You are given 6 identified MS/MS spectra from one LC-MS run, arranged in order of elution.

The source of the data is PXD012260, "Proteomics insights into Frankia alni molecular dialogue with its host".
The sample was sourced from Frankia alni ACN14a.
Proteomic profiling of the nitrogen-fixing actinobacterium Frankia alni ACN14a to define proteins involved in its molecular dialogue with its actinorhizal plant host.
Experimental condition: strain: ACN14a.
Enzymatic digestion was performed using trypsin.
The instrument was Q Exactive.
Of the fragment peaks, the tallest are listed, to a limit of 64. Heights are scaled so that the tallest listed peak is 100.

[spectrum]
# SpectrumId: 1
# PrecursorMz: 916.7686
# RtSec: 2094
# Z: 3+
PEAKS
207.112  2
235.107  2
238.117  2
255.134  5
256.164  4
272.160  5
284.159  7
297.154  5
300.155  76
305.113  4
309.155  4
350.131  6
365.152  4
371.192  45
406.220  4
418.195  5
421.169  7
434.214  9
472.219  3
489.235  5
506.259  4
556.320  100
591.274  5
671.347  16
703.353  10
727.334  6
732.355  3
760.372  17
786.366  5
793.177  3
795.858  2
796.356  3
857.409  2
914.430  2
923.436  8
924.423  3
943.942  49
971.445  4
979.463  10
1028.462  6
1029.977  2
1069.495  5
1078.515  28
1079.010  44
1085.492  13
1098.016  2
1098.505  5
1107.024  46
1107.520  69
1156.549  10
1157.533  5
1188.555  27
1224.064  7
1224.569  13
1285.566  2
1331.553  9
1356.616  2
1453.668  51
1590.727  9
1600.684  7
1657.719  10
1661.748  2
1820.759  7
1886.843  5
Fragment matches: {"int(AY-CO)": 207.112, "int(AY)": 235.107, "int(ALA)": 256.164, "a_3+": 272.160, "int(APQ)": 297.154, "b_3+": 300.155, "b_4+": 371.192, "int(PQAH)": 434.214, "y_6+": 556.320, "b_6+": 591.274, "y_7+": 671.347, "y_17++": 727.334, "y_8+": 786.366, "y_18++": 795.858, "y_18++ M+1": 796.356, "y_9+": 857.409, "y_10+": 914.430, "y_21++": 943.942, "y_11+": 971.445, "y_22++": 979.463, "y_12+": 1028.462, "y_23++": 1029.977, "y_24-H2O++": 1069.495, "y_24++": 1078.515, "y_24++ M+1": 1079.010, "y_13+": 1085.492, "y_25-H2O++": 1098.016, "y_25-NH3++": 1098.505, "y_25++": 1107.024, "y_25++ M+1": 1107.520, "b_12+": 1156.549, "y_26++": 1188.555, "y_27++": 1224.064, "y_27++ M+1": 1224.569, "y_15+": 1285.566, "y_16+": 1356.616, "y_17+": 1453.668, "b_16+": 1590.727, "y_19+": 1661.748, "y_21+": 1886.843}
Leading candidate: DALAYGPTAPQAHPAEAGGGGADDPAAAAR at M+2 99%
Source protein: Carboxylic ester hydrolase (FRAAL0320, Q0RTV2)

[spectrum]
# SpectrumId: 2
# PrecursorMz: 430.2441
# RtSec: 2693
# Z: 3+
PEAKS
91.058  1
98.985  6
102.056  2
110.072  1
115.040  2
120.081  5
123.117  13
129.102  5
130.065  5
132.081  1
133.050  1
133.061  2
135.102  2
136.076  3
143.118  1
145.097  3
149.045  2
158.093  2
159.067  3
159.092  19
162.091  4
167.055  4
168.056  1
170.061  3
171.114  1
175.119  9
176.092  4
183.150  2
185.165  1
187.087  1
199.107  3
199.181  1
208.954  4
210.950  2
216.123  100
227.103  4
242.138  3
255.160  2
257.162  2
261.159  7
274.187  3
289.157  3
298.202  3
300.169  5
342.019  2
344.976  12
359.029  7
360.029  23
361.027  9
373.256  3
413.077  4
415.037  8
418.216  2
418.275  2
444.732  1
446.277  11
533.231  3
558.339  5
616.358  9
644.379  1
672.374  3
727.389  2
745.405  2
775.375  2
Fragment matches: {"immonium E": 102.056, "immonium F": 120.081, "y_1-NH3+": 158.093, "immonium W": 159.092, "y_1+": 175.119, "y_2-NH3+": 257.162, "y_2+": 274.187, "y_5-NH3++": 300.169, "y_3+": 373.256, "b_4+": 446.277, "y_5+": 616.358, "a_6+": 644.379, "b_6+": 672.374, "y_6-H2O+": 727.389, "y_6+": 745.405}
Leading candidate: KFAVPEWGVVR at M+1 99%
Source protein: GH26 domain-containing protein (FRAAL1792, Q0RPT5)

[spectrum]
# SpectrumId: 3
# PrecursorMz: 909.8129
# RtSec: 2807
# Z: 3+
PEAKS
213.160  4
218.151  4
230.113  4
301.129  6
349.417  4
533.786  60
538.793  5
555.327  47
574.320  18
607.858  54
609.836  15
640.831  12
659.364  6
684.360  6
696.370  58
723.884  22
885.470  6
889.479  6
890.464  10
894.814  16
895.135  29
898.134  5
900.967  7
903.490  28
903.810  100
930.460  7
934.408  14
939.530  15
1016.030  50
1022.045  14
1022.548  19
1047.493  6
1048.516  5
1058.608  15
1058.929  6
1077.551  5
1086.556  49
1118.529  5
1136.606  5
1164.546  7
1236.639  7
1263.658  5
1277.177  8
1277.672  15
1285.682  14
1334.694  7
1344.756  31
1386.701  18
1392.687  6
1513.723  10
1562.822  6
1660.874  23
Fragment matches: {"int(VL)": 213.160, "y_9++": 533.786, "b_10++": 538.793, "b_5+": 555.327, "b_11++": 574.320, "b_12++": 609.836, "y_11++": 640.831, "b_13++": 659.364, "b_6+": 684.360, "y_6+": 696.370, "b_14++": 723.884, "precursor-H2O+++": 903.490, "precursor-NH3+++": 903.810, "b_9+": 939.530, "b_19++": 1016.030, "y_19++": 1022.045, "y_19++ M+1": 1022.548, "y_20-H2O++": 1077.551, "y_20++": 1086.556, "y_10-NH3+": 1164.546, "y_24++": 1285.682, "y_12-NH3+": 1392.687, "b_16+": 1660.874}
Leading candidate: RVLADEALAHAAVEVDRVDTVTGYR at M+1 90%
Source protein: Methyltransferase (FRAAL5015, Q0RFT6)

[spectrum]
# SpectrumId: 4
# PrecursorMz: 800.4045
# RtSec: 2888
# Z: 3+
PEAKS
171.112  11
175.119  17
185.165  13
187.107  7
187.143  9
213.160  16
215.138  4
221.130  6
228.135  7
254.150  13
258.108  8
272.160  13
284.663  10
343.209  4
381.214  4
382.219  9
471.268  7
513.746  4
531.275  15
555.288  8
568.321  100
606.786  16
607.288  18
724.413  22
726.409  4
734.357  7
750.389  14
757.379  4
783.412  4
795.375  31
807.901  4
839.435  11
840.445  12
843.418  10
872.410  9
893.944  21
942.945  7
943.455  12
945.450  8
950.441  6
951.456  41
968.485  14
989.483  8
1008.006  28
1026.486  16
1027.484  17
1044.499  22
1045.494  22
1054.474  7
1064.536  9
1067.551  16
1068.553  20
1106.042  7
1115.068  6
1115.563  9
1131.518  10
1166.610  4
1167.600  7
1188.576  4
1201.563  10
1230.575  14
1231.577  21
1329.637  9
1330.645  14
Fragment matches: {"y_2+": 187.107, "int(GVP)": 254.150, "y_6++": 284.663, "y_3+": 343.209, "int(PGAR)": 382.219, "y_5+": 471.268, "b_10-H2O++": 513.746, "b_5+": 555.288, "y_6+": 568.321, "b_11-H2O++": 606.786, "b_11-NH3++": 607.288, "y_8+": 724.413, "b_7+": 757.379, "y_9+": 839.435, "y_9+ M+1": 840.445, "b_8+": 872.410, "b_9+": 943.455, "y_10-NH3+": 951.456, "y_10+": 968.485, "b_10-H2O+": 1026.486, "b_20++": 1027.484, "b_10+": 1044.499, "b_10+ M+1": 1045.494, "y_11+": 1067.551, "y_11+ M+1": 1068.553, "y_12+": 1166.610, "b_11+": 1230.575, "b_11+ M+1": 1231.577, "b_12+": 1329.637, "b_12+ M+1": 1330.645}
Leading candidate: RDSPVTTDATWVVEDGVPGARPA at M+3 99%
Source protein: Phosphodiesterase/alkaline phosphatase D (phoD, Q0RCX3)

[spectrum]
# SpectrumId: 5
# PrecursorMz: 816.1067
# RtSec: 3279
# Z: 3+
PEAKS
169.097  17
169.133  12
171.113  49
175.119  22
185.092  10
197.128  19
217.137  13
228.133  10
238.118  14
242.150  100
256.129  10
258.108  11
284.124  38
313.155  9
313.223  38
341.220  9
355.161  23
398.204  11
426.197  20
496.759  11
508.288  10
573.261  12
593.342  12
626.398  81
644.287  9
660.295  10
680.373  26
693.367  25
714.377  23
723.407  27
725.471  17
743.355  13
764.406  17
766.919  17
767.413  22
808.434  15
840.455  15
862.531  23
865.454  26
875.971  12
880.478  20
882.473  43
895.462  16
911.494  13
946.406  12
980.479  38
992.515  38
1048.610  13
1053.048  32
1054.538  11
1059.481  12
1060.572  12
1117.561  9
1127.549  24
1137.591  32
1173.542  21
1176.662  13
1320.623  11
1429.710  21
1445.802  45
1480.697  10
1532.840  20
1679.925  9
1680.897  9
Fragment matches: {"b_2+": 171.113, "y_1+": 175.119, "int(GAV)": 228.133, "int(SPA-H2O)": 238.118, "b_3+": 242.150, "int(SPA)": 256.129, "int(ADA)": 258.108, "int(PAD)": 284.124, "a_4+": 313.223, "b_4+": 341.220, "int(PADA)": 355.161, "int(PATGA)": 398.204, "int(PADAA)": 426.197, "y_6+": 626.398, "y_14++": 723.407, "y_7+": 725.471, "y_15++": 766.919, "y_16++": 840.455, "y_8+": 862.531, "y_17++": 875.971, "b_10-H2O+": 895.462, "y_18++": 911.494, "y_9+": 1048.610, "y_21++": 1053.048, "y_11+": 1176.662, "y_14+": 1445.802, "y_15+": 1532.840, "y_16+": 1679.925}
Leading candidate: IGAVPADAAFSPATGAWHVPVVGVR at M+1 99%
Source protein: Dihydrolipoamide acetyltransferase component of pyruvate dehydrogenase complex (aceF, Q0RUI8)

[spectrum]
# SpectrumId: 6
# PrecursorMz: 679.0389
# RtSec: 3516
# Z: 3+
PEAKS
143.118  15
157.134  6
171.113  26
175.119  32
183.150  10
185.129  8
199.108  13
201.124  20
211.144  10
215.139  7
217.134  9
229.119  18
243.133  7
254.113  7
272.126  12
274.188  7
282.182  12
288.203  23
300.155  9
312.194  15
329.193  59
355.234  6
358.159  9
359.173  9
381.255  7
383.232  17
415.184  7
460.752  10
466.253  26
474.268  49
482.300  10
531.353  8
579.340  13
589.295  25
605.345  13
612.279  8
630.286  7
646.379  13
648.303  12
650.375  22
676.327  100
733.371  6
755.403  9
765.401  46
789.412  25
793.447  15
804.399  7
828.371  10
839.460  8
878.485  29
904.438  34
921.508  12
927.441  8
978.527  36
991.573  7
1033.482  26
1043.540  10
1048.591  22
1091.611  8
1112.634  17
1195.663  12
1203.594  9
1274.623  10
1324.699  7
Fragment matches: {"a_2+": 171.113, "y_1+": 175.119, "b_2+": 199.108, "int(PLA)": 282.182, "int(IDA)": 300.155, "b_3+": 312.194, "y_3+": 329.193, "a_4+": 355.234, "int(VEE)": 358.159, "b_4+": 383.232, "y_4+": 466.253, "b_5+": 482.300, "y_5+": 579.340, "y_6+": 650.375, "y_7+": 765.401, "b_8+": 839.460, "y_8+": 878.485, "b_18-H2O++": 921.508, "y_9+": 991.573, "b_10+": 1043.540, "y_10+": 1048.591, "y_11+": 1195.663, "y_12+": 1324.699}
Leading candidate: TPLAVVEEFGLIDALHPGR at M+1 99%
Source protein: LuxAB-like Oxygenase (FRAAL4846, Q0RGA2)